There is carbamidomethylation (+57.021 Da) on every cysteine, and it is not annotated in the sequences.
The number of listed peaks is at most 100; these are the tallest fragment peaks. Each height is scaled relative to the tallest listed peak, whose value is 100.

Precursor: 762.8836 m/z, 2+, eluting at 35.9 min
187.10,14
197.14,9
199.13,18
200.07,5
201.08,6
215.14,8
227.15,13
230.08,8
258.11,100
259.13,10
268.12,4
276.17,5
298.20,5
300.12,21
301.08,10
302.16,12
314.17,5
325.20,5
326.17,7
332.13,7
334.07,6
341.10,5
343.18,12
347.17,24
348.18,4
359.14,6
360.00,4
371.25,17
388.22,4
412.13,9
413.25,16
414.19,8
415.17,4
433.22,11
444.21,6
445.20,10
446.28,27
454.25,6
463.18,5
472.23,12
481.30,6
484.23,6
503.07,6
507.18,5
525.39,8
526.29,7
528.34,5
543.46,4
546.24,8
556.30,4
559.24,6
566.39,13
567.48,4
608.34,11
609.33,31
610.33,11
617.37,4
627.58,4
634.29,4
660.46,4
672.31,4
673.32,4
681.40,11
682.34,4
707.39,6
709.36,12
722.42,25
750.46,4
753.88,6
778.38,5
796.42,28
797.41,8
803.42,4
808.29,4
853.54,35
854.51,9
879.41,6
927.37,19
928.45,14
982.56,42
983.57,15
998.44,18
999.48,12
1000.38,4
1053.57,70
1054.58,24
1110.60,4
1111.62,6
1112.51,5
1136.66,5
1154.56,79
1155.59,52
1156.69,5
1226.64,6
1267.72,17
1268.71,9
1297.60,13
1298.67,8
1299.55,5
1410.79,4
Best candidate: AGEITAEMIYVAEK, 0.99
Modified residues: none
Chemical formula: C67H109N15O23S
Calculated monoisotopic mass: 1523.7541 Da
Mass error: -1.0 ppm
Intensity explained: 54%
Bonds covered: 10 of 13
Observed mass: 1523.753 Da
Order not shown by the fragments: A1-E3, E13-K14
Peaks accounted for: 276.17: y2, 347.17: y3, 446.28: y4, 609.33: y5, 722.42: y6, 853.54: y7, 982.56: y8, 1053.57: y9, 1154.56: y10, 1267.72: y11, 258.11: b3, 371.25: b4, 472.23: b5, 672.31: b7, 803.42: b8, 1136.66: y10-H2O, 454.25: b5-H2O, 525.39: b6-H2O, 230.08: a3, 343.18: a4, 444.21: a5, 753.88: precursor-H2O(2+), 610.33: y5 13C, 854.51: y7 13C, 983.57: y8 13C, 1054.58: y9 13C, 1155.59: y10 13C, 1268.71: y11 13C

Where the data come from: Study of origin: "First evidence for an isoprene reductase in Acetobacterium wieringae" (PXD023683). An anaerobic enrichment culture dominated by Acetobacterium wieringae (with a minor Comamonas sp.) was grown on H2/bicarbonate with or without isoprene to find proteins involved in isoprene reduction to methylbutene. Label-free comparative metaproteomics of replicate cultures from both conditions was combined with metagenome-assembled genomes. Proteins were digested with trypsin. Peptides were fragmented with HCD and the spectra were recorded on Orbitrap Fusion Lumos. Fragments were measured at unit resolution, so match them within 0.5 m/z.